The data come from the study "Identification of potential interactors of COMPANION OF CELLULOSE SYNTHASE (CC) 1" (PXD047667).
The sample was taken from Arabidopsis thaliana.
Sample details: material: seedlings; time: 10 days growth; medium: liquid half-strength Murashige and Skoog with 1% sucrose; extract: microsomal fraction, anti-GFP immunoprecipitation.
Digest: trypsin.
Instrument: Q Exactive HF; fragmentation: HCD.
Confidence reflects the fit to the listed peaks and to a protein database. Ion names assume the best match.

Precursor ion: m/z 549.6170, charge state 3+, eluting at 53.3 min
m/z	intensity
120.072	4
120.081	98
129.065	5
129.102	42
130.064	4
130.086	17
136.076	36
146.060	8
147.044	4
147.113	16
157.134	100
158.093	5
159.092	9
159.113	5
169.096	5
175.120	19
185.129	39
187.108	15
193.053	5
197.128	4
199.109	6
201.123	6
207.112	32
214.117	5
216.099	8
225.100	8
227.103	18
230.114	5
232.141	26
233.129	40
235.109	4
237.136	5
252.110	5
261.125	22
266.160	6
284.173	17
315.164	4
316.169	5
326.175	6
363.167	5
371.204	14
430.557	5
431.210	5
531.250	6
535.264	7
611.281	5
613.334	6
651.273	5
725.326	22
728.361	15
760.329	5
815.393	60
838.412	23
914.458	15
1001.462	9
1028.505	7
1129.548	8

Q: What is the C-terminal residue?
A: Lysine (K)

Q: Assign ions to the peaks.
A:
- 147.113: y1 +K
- 284.173: y2 +H
- 371.204: y3 +S
- 613.334: y5 +EL
- 728.361: y6 +D
- 815.393: y7 +S
- 914.458: y8 +V
- 1028.505: y9 +N
- 1129.548: y10 +T
- 185.129: b2 +AI
- 129.102: y1-H2O
- 130.086: y1-NH3
- 266.160: y2-H2O
- 157.134: a2
- 159.113: int(VS-CO)
- 169.096: int(VS-H2O)
- 187.108: int(VS)
- 201.123: int(LS)
- 207.112: int(SF-CO)
- 214.117: int(NV)
- 216.099: int(TN)
- 225.100: int(SH)
- 235.109: int(SF)
- 363.167: int(FTN)
- 120.081: F immonium

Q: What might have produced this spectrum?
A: AIVSFTNVSDELSHK [confident]

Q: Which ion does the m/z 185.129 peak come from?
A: The peak at m/z 185.129 comes from b2, that is, the first 2 residues (AI), charge 1+.

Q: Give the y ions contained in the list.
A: y1, y2, y3, y5, y6, y7, y8, y9 and y10.

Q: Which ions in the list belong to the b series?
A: b2.